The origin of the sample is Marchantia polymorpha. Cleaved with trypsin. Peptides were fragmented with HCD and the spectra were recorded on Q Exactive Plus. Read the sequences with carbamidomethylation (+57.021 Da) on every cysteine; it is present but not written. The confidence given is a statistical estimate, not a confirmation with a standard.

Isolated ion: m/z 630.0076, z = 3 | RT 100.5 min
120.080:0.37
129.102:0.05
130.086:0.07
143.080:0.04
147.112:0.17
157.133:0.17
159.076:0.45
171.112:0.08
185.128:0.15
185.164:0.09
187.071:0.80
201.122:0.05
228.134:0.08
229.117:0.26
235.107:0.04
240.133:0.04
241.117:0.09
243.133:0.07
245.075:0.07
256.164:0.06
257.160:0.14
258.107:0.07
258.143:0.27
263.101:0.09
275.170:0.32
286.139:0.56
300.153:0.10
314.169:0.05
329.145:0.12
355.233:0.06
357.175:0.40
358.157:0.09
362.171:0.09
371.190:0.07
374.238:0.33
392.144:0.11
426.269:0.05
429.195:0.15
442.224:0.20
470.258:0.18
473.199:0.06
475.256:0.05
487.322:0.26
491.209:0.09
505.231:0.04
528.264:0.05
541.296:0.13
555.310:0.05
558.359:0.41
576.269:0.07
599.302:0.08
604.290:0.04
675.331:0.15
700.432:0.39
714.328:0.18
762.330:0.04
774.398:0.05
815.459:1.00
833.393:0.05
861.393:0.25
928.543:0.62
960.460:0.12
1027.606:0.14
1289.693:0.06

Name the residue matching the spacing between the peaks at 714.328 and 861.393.
Taking the difference yields 147.065, in agreement with phenylalanine (F), residue mass 147.068.

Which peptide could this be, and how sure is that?
DAVALEDFVIDAAALVQK (firm)

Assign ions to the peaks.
[(120.080, "Imm-F"), (129.102, "y1-H2O"), (130.086, "y1-NH3"), (143.080, "internal AA"), (147.112, "y1"), (157.133, "internal AL-CO"), (159.076, "a2"), (171.112, "internal AV"), (185.128, "internal AL"), (187.071, "b2"), (201.122, "internal ID-CO"), (228.134, "internal VQ"), (229.117, "internal ID"), (235.107, "internal DF-CO"), (243.133, "internal LE"), (245.075, "internal ED"), (256.164, "internal AAL"), (257.160, "y2-H2O"), (258.107, "internal DAA"), (258.143, "a3"), (263.101, "internal DF"), (275.170, "y2"), (286.139, "b3"), (300.153, "internal IDA"), (314.169, "internal ALE"), (329.145, "internal DAAA"), (355.233, "internal AVAL"), (357.175, "b4"), (358.157, "internal LED"), (362.171, "internal DFV"), (371.190, "internal IDAA"), (374.238, "y3"), (392.144, "internal EDF"), (429.195, "internal ALED"), (470.258, "b5"), (475.256, "internal DFVI"), (487.322, "y4"), (491.209, "internal EDFV"), (505.231, "internal LEDF"), (558.359, "y5"), (599.302, "b6"), (700.432, "y7"), (714.328, "b7"), (815.459, "y8"), (861.393, "b8"), (928.543, "y9"), (960.460, "b9"), (1027.606, "y10"), (1289.693, "y12")]

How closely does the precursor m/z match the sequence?
Theoretical m/z 630.0069; mass error +1.1 ppm.

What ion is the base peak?
You are looking at y8 at m/z 815.459, which corresponds to the last 8 residues (DAAALVQK), charge 1+.